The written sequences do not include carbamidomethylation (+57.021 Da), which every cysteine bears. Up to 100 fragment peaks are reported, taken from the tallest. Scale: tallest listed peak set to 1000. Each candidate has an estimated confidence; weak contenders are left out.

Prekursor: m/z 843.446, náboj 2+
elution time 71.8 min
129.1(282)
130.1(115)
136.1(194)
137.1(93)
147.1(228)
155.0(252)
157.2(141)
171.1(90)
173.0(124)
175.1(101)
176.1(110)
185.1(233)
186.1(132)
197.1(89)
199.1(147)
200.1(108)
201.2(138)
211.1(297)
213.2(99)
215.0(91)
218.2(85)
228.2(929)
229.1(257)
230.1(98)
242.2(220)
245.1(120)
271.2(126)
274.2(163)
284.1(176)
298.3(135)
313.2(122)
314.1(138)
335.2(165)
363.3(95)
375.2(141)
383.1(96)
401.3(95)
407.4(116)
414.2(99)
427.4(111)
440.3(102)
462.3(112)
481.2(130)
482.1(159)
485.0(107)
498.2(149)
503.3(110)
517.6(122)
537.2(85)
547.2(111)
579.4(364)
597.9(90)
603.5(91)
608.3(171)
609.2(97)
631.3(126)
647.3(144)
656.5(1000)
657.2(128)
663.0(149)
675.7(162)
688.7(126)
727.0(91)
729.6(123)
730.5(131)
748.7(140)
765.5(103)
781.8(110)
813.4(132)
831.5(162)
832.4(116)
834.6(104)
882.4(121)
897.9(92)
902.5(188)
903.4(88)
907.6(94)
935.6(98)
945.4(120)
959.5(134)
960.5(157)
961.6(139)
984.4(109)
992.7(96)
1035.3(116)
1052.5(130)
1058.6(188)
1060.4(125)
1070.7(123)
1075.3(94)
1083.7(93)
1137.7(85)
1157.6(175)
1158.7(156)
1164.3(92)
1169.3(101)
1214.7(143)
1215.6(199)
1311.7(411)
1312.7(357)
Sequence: VQFPGPTGANAVESALK
Confidence: 0.98
Explained intensity: 36%; Backbone bonds with an ion: 9 of 16; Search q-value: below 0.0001; From protein: Diaminobutyrate--2-oxoglutarate transaminase (ectB, A0QZ52); Residues: 116-132; Taxon: Mycolicibacterium smegmatis; Observed mass: 1684.877 Da; Order not shown by the fragments: V1-Q2, P6-T7, N10-V12, E13-L16
Matched peaks: 129.1 is y1-H2O, 147.1 is y1, 211.1 is b2-NH3, 228.2 is b2, 242.2 is y2-H2O, 375.2 is b3, 401.3 is y4-NH3, 547.2 is y5, 579.4 is y12²⁺, 656.5 is y14²⁺, 831.5 is y8, 834.6 is precursor-H2O²⁺, 902.5 is y9, 903.4 is y9 isotope, 959.5 is y10, 1157.6 is y12, 1158.7 is y12 isotope, 1214.7 is y13, 1311.7 is y14, 1312.7 is y14 isotope

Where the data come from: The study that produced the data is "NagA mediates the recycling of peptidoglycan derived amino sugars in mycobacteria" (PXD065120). The biological source of the sample is Mycolicibacterium smegmatis. Recorded for this sample: material: whole cells; medium: Middlebrook 7H9; time: mid-exponential phase (OD600 0.8); genotype: nagA deletion mutant. Proteins were digested with trypsin. Run on Orbitrap Fusion. MS2 resolution: low (0.5 m/z tolerance).